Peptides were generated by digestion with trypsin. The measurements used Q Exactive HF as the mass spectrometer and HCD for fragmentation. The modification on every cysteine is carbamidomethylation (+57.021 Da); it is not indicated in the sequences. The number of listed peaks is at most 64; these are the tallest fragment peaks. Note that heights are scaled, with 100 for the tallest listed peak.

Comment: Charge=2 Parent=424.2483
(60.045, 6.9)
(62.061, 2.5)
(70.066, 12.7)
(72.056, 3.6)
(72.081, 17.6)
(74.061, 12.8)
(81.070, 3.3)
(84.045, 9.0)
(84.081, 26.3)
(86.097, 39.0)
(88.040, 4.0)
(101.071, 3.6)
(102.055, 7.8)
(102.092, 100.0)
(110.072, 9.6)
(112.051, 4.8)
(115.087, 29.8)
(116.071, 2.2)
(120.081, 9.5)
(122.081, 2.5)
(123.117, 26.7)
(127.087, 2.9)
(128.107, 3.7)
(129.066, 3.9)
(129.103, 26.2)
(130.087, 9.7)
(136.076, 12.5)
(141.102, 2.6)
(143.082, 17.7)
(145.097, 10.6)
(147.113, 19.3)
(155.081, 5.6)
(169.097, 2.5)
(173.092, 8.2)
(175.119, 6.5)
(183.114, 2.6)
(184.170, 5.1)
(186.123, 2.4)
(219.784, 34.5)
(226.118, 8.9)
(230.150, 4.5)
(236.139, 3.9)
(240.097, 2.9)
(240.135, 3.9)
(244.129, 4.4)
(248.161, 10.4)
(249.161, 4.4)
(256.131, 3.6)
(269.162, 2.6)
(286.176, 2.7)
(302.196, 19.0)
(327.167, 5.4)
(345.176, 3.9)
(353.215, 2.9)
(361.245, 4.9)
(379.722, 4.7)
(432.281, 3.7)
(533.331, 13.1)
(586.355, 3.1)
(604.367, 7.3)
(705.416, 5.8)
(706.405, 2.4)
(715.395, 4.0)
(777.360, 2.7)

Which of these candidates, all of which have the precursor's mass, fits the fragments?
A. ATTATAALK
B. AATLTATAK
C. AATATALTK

Answer: C (AATATALTK). The b and y ions that match come to 3 for A, 6 for B and 10 for C.

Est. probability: 0.99
Identified fragments: 74.06: immonium T | 84.08: immonium K-NH3 | 86.10: immonium L/I | 115.09: a2 | 129.10: y1-H2O | 130.09: y1-NH3 | 143.08: b2 | 147.11: y1 | 226.12: b3-H2O | 230.15: y2-H2O | 244.13: b3 | 248.16: y2 | 286.18: int(TAL) | 345.18: int(ATAT) | 353.22: y7++ | 361.25: y3 | 379.72: y8-H2O++ | 432.28: y4 | 533.33: y5 | 586.36: y6-H2O | 604.37: y6 | 705.42: y7